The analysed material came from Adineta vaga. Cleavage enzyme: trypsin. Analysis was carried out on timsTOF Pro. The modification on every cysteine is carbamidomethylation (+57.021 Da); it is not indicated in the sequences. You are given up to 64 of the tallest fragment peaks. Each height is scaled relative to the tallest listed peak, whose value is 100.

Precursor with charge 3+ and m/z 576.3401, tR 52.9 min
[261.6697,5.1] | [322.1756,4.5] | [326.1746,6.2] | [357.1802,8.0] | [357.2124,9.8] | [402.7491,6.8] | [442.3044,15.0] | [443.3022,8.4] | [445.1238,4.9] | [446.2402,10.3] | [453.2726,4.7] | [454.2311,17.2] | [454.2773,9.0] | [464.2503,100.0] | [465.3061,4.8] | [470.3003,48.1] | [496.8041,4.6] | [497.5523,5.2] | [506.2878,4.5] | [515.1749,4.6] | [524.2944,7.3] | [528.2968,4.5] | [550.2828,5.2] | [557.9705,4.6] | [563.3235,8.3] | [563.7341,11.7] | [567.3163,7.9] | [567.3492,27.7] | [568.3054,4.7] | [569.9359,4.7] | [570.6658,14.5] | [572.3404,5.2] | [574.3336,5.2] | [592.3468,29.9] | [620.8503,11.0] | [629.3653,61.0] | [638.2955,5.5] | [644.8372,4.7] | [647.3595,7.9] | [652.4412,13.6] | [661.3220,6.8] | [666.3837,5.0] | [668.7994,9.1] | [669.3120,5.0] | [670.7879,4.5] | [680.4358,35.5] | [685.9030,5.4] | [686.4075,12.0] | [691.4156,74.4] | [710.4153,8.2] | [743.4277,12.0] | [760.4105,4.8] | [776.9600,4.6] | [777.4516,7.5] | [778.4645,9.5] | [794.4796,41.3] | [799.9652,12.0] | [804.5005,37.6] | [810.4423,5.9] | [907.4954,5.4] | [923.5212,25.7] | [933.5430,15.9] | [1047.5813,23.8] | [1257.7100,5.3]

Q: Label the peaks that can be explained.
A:
int(DIP): 326.1746
int(INE): 357.1802
b3: 357.2124
y7++: 402.7491
a4: 442.3044
y4-H2O: 446.2402
b4-NH3: 453.2726
int(PINE): 454.2311
y4: 464.2503
b4: 470.3003
y9++: 524.2944
int(PINEI): 567.3163
b5: 567.3492
parent-NH3+++: 570.6658
y5: 592.3468
y11-NH3++: 620.8503
y11++: 629.3653
a6: 652.4412
int(PINEIV): 666.3837
b6: 680.4358
y12++: 685.9030
y6: 691.4156
y13++: 743.4277
b7-NH3: 777.4516
b7: 794.4796
y14++: 799.9652
y7: 804.5005
b8: 923.5212
y8: 933.5430
y9: 1047.5813
y11: 1257.7100

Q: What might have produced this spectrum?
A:
* KLDIPINEIVKPGYK | 99%

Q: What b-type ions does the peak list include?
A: b3, b4, b5, b6, b7 and b8.